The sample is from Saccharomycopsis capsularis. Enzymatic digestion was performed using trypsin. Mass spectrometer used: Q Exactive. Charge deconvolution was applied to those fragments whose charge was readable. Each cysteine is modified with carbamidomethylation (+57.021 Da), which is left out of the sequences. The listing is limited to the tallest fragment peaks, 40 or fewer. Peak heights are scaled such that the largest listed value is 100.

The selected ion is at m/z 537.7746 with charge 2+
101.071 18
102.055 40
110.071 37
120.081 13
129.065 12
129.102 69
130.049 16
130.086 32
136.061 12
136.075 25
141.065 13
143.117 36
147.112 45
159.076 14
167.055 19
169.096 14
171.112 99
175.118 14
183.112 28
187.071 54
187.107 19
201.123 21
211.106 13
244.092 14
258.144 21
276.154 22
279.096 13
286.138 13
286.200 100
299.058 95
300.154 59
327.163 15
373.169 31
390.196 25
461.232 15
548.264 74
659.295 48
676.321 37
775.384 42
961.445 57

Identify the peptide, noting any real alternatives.
1. LGEVQSANEK (prob. 99%)

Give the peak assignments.
y1: 147.112
y2: 276.154
y3: 390.196
y4: 461.232
y5: 548.264
y6: 676.321
y7: 775.384
y9: 961.445
b2: 171.112
b3: 300.154
y1-H2O: 129.102
y1-NH3: 130.086
y2-H2O: 258.144
y3-NH3: 373.169
y6-NH3: 659.295
a2: 143.117
int. SA-H2O: 141.065
int. SA: 159.076
int. GE: 187.071
int. NE: 244.092
int. GEV: 286.138
imm(Q): 101.071
imm(E): 102.055